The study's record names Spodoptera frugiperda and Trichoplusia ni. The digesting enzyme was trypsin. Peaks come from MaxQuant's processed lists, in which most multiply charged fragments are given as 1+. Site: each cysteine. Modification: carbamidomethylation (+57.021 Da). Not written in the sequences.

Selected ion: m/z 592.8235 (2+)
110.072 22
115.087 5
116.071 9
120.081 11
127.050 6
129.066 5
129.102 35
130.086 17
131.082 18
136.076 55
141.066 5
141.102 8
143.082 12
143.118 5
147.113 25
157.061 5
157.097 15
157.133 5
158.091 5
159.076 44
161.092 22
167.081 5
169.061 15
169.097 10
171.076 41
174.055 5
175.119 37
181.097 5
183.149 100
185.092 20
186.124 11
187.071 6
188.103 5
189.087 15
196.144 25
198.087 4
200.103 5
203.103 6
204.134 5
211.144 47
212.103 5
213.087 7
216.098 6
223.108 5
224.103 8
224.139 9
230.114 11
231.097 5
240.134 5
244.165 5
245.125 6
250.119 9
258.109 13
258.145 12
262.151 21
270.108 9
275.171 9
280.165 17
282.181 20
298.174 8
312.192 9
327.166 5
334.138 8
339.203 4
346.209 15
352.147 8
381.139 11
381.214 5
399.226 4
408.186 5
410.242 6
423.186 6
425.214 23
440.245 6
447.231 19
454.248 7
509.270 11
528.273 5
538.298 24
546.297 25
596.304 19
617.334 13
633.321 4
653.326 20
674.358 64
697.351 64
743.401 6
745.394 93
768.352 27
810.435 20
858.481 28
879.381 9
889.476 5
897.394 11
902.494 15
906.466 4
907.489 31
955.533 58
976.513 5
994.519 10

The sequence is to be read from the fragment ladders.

The neutral mass of the precursor (m/z 592.8235, 2+) is 1183.632 Da.

The y ladder begins at 19.018 (water plus a proton) and is read from the C-terminus:
y1 175.119: +156.101 = R
y 447.231: +272.112 = a stretch that the mass alone does not identify
y 546.297: +99.066 = V
y 617.334: +71.037 = A
y 674.358: +57.024 = G
y 745.394: +71.036 = A
y 858.481: +113.087 = L/I
y 955.533: +97.052 = P
Remainder from the last y ion to MH+: 229.11 = a gap, perhaps Q + T

We read the b series from the N-terminus, starting from a proton (1.007):
b2 159.076: +158.069 = a gap, perhaps A + S, or G + T
b3 230.114: +71.038 = A
b4 327.166: +97.052 = P

These singly charged ions give only part of the sequence: [158.069]APLAGAV[272.112]R. Leu and Ile weigh the same, so both are written L.

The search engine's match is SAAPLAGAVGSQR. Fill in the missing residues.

158.069 Da is SA, whose residues add up to 158.069.
272.112 Da is GSQ, whose residues add up to 272.112.
The whole peptide comes to 1183.631 Da, against 1183.632 measured.

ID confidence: 99%
Annotation: 131.08 = a2; 141.07 = b2-H2O; 158.09 = y1-NH3; 159.08 = b2; 175.12 = y1; 200.10 = internal AGA; 212.10 = b3-H2O; 230.11 = b3; 240.13 = internal AAP; 282.18 = internal APL; 327.17 = b4; 339.20 = internal PLAG; 410.24 = internal PLAGA; 447.23 = y4; 546.30 = y5; 617.33 = y6; 674.36 = y7; 745.39 = y8; 858.48 = y9; 955.53 = y10